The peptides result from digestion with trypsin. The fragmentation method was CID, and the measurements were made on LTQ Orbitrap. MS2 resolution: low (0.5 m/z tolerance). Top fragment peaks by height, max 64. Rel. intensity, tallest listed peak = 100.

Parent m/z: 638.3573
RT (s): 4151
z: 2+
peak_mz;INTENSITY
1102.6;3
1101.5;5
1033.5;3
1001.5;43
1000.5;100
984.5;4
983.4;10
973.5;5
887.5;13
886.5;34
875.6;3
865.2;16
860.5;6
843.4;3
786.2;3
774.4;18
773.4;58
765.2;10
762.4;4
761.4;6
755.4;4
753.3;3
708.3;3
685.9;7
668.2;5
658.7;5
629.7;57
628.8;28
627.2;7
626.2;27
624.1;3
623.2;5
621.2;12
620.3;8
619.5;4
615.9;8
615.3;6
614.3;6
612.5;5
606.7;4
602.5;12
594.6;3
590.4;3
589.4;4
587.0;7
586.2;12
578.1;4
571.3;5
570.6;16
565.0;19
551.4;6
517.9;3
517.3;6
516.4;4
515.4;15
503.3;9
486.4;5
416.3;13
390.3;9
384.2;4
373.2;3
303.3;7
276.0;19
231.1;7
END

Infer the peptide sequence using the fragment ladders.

The neutral mass is 1274.700 Da for the 2+ precursor at m/z 638.3573.

Start at 19.018 (water plus a proton) and follow the y series from the C-terminus:
y2 303.3: +284.3 = a gap that may be F + H, or H + M(+15.99), or K/Q + R (this step gives no order)
y3 416.3: +113.0 = L/I
y4 515.4: +99.1 = V
y6 773.4: +258.0 = a mass that would fit E + E
y7 886.5: +113.1 = L/I
y8 1000.5: +114.0 = N
Mass difference, last y ion to MH+: 275.2 = a gap that may be F + K/Q, or K/Q + M(+15.99) (this step gives no order)

Beginning at a proton (1.007), read the b ions from the N-terminus:
b2 276.0: +275.0 = a gap that may be F + K/Q, or K/Q + M(+15.99) (this step gives no order)
b3 390.3: +114.3 = N
b4 503.3: +113.0 = L/I
b6 761.4: +258.1 = a mass that would fit E + E
b7 860.5: +99.1 = V
b8 973.5: +113.0 = L/I
b9 1101.5: +128.0 = K/Q
What is left from the last b ion to MH+ less water: 156.2 = R

Together the steps give (275.0 Da)NL(258.1 Da)VL(K/Q)R, with each open stretch written as its mass. Each L may be isoleucine.

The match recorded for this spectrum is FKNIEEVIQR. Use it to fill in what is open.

FK weighs 275.163, for the gap of 275.0.
EE weighs 258.085, for the gap of 258.1.
Peptide mass: 1274.698 Da (calculated).

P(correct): 0.99
Fragment matches: 1000.5 = y8+, 773.4 = y6+, 629.7 = precursor-H2O++, 1001.5 = y8+ isotope, 886.5 = y7+, 276.0 = b2+, 565.0 = y9++, 774.4 = y6+ isotope, 515.4 = y4+, 416.3 = y3+, 887.5 = y7+ isotope, 503.3 = b4+, 390.3 = b3+, 303.3 = y2+, 761.4 = b6+, 615.3 = b5-NH3+, 860.5 = b7+, 614.3 = b5-H2O+, 973.5 = b8+, 486.4 = b4-NH3+, 1101.5 = b9+, 516.4 = y4+ isotope, 755.4 = y6-H2O+, 762.4 = b6+ isotope, 373.2 = b3-NH3+, 1102.6 = b9+ isotope, 843.4 = b7-NH3+